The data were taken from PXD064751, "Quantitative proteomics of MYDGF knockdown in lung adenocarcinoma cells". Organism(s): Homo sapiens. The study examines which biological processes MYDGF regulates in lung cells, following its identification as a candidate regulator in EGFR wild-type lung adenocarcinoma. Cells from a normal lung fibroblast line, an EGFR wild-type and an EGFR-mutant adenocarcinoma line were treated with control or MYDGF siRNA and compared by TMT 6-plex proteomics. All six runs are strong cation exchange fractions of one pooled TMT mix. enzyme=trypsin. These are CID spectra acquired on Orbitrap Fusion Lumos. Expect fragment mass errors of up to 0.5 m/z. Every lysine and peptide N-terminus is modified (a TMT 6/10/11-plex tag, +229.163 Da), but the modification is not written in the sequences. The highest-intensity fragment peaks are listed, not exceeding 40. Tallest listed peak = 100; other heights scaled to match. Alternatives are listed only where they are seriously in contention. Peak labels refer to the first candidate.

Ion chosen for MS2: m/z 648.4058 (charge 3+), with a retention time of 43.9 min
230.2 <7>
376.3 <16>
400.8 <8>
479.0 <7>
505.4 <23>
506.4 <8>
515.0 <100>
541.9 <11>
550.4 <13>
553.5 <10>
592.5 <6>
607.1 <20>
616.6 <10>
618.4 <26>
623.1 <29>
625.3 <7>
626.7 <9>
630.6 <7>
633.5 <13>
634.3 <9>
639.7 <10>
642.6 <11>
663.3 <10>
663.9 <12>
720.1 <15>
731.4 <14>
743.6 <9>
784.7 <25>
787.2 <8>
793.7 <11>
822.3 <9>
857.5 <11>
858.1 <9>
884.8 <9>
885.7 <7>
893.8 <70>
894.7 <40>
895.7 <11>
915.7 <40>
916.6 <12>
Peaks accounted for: 376.3 is y1, 505.4 is y2, 618.4 is y3, 731.4 is y4, 915.7 is y6, 822.3 is y12²⁺, 400.8 is b5²⁺, 515.0 is b7²⁺, 550.4 is b8²⁺, 607.1 is b9²⁺, 663.3 is b10²⁺, 720.1 is b11²⁺, 784.7 is b12²⁺, 642.6 is precursor-H2O³⁺, 506.4 is y2 M+1, 916.6 is y6 M+1
Proposed sequence: ALTERLDALLLEK
Reliability: 99%
Modifications: only the fixed ones; Chemical formula: C82[13C]8H157N19[15N]2O25; Precursor mass error: +4.5 ppm; Share of listed intensity explained: 51%; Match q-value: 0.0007; Protein: GRIP and coiled-coil domain-containing protein 2 (GCC2, Q8IWJ2); Location: 73-85; Taxon: Homo sapiens; Order not shown by the fragments: L2-R5, L6-D7